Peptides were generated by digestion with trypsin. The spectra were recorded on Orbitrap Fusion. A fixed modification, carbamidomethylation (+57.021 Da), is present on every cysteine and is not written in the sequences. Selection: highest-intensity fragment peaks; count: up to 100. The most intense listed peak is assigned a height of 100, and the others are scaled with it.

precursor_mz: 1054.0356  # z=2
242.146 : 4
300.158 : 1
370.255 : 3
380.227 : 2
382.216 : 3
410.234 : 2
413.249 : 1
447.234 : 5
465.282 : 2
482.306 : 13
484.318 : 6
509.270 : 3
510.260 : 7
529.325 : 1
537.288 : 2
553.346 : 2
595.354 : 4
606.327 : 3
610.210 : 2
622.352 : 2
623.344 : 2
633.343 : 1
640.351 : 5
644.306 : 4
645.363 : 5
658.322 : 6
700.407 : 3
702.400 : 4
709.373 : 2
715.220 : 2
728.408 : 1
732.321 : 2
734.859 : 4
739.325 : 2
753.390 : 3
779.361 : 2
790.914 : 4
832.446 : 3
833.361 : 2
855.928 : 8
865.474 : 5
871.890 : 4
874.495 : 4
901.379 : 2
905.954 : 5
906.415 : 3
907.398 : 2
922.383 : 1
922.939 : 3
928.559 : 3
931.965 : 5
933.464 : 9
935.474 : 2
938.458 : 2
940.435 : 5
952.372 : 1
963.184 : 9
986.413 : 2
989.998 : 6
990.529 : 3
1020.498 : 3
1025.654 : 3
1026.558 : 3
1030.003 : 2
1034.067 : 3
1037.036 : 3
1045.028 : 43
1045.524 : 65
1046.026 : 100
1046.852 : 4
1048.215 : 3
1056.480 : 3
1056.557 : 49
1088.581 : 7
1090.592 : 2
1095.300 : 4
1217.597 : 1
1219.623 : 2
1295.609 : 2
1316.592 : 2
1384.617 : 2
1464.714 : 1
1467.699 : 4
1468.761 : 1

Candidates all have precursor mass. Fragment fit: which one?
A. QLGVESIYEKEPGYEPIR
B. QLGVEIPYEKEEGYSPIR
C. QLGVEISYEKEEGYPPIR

Candidate C: QLGVEISYEKEEGYPPIR.

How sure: firm, 99%
Fragment assignments:
242.146: b2
380.227: b4-18
465.282: y4-17
482.306: y4
509.270: b5-18
510.260: b5-17
622.352: b6-18
623.344: b6-17
640.351: b6
645.363: y5
702.400: y6
709.373: b7-18
790.914: y13^2+
933.464: y16^2+
989.998: y17^2+
1045.028: p-18^2+
1045.524: p-17^2+
1046.026: p-17^2+ M+1
1088.581: y9
1217.597: y10
1467.699: y12